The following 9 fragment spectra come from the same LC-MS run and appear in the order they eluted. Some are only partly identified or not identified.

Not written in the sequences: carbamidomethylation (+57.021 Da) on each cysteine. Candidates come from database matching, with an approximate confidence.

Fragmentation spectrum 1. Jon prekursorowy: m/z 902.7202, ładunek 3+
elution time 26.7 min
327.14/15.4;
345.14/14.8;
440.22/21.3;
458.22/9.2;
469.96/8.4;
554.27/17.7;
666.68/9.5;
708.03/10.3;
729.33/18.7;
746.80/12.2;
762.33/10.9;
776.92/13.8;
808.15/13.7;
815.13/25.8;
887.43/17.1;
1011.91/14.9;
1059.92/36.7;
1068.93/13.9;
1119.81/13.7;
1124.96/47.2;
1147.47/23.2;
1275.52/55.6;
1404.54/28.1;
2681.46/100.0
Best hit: NTELLNNTAEDSEGASSEDSSDQHR
Confidence in the match: 90%
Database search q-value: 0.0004
Explained peaks: b3 at 345.14, b4-H2O at 440.22, b4 at 458.22, y6 at 729.33, y20-NH3(2+) at 1059.92, y21(2+) at 1124.96, y10 at 1147.47, y12 at 1275.52

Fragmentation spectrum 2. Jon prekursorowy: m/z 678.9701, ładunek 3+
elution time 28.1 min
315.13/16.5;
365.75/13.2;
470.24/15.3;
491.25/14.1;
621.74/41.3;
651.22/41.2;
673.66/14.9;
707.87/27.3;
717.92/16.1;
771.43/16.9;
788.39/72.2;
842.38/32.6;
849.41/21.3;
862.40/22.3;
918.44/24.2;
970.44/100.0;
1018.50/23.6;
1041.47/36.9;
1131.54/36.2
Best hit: ANESFINM[+15.9949]AAGANEEASHR
Confidence in the match: 60%
Explained peaks: b3 at 315.13, y7 at 842.38, y9 at 970.44, y10 at 1041.47

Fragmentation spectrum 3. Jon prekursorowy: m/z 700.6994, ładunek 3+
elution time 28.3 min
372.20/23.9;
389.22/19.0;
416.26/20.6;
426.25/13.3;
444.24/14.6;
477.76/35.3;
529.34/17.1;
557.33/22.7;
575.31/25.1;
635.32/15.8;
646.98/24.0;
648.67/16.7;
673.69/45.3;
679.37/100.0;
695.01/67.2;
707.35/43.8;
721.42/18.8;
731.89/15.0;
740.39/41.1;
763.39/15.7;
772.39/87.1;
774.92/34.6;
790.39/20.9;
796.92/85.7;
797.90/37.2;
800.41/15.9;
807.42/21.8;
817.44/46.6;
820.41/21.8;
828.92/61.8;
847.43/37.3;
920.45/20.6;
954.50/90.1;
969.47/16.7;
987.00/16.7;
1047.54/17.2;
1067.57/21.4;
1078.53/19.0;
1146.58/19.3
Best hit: KDSIISNQM[+15.9949]IHELSVQNK
Confidence in the match: 90%
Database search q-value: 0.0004
Protein: Protein TIC 214 (TIC214, P56785)
Taxon: Arabidopsis thaliana
Explained peaks: y3 at 389.22, y8(2+) at 477.76, a5 at 529.34, b5 at 557.33, y5 at 575.31, p-CH4SO(3+) at 679.37, p-NH3(3+) at 695.01, b7-H2O at 740.39, b13(2+) at 763.39, y13(2+) at 772.39, y14-CH4SO(2+) at 796.92, b14-H2O(2+) at 797.90, y7-NH3 at 800.41, y7 at 817.44, y14-NH3(2+) at 820.41, y14(2+) at 828.92, b15-H2O(2+) at 847.43, b16(2+) at 920.45, y8 at 954.50, y9 at 1067.57, b10 at 1146.58

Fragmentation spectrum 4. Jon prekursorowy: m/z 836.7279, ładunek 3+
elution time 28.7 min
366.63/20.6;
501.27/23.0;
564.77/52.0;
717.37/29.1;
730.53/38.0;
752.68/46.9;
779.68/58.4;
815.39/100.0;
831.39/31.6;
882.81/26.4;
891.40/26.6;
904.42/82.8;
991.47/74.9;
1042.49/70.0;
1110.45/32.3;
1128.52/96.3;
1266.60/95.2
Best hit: KGESM[+15.9949]LNDVNYLHSPETSEDVK
Confidence in the match: 60%
Explained peaks: y10(2+) at 564.77, p-CH4SO(3+) at 815.39, b8 at 891.40, y8 at 904.42, y9 at 991.47, y10 at 1128.52

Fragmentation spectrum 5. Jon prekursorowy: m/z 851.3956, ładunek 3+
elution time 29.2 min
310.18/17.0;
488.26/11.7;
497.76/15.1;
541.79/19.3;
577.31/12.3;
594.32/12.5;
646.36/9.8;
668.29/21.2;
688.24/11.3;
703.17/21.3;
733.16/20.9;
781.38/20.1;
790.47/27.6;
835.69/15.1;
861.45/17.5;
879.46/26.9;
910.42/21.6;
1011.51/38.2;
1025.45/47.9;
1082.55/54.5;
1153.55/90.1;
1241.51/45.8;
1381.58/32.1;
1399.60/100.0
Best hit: IITHETTTNAAGTSEDELENDYK
Confidence in the match: 90%
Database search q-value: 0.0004
Explained peaks: y2 at 310.18, b11(2+) at 577.31, b5 at 594.32, y5 at 668.29, y6 at 781.38, b8-H2O at 879.46, y7 at 910.42, b9 at 1011.51, y8 at 1025.45, b10 at 1082.55, y10 at 1241.51, y12-H2O at 1381.58, y12 at 1399.60

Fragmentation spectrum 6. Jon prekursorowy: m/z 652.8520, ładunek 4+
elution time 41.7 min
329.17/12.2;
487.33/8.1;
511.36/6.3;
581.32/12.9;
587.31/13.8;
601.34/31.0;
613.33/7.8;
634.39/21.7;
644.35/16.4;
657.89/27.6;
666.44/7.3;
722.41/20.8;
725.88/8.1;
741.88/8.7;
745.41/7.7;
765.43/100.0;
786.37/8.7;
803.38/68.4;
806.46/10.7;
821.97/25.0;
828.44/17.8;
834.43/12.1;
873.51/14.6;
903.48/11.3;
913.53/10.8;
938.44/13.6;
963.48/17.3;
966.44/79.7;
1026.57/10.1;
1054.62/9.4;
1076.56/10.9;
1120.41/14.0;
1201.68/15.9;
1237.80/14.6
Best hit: KSEEISEYLSQITNLKEEIINK
Confidence in the match: 90%
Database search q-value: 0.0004
Explained peaks: y4 at 487.33, b5 at 587.31, y10(2+) at 601.34, y11(2+) at 657.89, y6 at 745.41, y13(2+) at 765.43, b7 at 803.38, y14(2+) at 821.97, y7 at 873.51, a8 at 938.44, b8 at 966.44, y10 at 1201.68

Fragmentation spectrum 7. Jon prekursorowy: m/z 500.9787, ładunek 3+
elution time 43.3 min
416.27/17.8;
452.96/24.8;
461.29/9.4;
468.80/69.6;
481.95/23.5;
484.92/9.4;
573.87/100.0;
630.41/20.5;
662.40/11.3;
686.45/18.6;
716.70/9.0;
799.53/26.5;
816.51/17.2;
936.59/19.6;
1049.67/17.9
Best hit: SGPLPLHLLEILAK
Confidence in the match: 90%
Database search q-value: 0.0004
Explained peaks: y12(3+) at 452.96, internal LPLH at 461.29, y8(2+) at 468.80, y10(2+) at 573.87, y11(2+) at 630.41, y6 at 686.45, y7 at 799.53, y8 at 936.59, y9 at 1049.67

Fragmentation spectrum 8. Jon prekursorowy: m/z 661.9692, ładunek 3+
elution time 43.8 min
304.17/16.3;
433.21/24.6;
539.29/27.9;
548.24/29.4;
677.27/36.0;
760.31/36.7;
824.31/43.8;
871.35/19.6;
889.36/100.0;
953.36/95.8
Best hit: NIETVFDLVEM[+15.9949]EDEER
Confidence in the match: 90%
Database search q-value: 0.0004
Explained peaks: b5-H2O at 539.29, y4 at 548.24, y5 at 677.27, y6-CH4SO at 760.31, y6 at 824.31, y7 at 953.36

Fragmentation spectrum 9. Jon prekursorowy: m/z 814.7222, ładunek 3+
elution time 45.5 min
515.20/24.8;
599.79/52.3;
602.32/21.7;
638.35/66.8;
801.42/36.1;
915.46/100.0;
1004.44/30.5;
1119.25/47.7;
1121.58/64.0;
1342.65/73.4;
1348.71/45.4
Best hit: FLGFYM[+15.9949]VPESGPWNYSFTGVK
Confidence in the match: 90%
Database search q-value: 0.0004
Explained peaks: internal GFYM[+15.9949] at 515.20, y6 at 638.35, y7 at 801.42, y8 at 915.46, y12 at 1342.65

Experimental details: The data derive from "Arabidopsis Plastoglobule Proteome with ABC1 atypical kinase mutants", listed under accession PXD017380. The sample is from Arabidopsis thaliana. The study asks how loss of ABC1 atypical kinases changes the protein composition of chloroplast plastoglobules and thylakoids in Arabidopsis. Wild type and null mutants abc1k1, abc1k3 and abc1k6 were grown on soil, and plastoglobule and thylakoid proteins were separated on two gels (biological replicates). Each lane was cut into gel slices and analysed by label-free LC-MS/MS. Experimental condition: strain: Col-0; time: 2.5 weeks growth; medium: soil, 16 hour photoperiod. The digestion used trypsin. MS used: Q Exactive.